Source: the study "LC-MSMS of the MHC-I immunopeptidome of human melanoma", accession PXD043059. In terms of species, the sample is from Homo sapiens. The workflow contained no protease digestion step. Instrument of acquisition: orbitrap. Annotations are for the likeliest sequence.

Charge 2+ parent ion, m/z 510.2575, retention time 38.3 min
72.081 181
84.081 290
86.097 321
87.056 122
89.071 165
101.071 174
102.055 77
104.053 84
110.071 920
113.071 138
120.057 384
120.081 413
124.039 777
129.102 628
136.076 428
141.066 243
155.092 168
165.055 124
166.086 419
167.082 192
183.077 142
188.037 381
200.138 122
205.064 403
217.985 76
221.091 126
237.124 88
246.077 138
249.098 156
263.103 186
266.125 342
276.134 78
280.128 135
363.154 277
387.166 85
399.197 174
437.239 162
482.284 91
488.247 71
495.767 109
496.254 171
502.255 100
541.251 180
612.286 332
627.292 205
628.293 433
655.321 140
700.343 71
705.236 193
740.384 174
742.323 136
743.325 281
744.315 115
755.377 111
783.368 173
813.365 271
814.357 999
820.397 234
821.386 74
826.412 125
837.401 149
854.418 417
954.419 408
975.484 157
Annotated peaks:
m/z 166.086: y1
m/z 280.128: y2
m/z 266.125: b2
m/z 541.251: b4
m/z 612.286: b5
m/z 740.384: b6
m/z 854.418: b7
m/z 263.103: y2-NH3
m/z 249.098: b2-NH3
m/z 837.401: b7-NH3
m/z 84.081: imm. K-NH3
m/z 87.056: imm. N
m/z 101.071: imm. Q
m/z 110.071: imm. H
m/z 120.081: imm. F
Hits: {"HQFQAKNF": 0.99}
Molecular formula: C47H66N14O12
Calculated mass: 1018.4985 Da
Intensity explained: 29%
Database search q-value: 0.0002
Source protein: F-actin-capping protein subunit alpha-2 (CAPZA2, P47755)
Position in protein: 161-168
Neutral mass: 1018.500 Da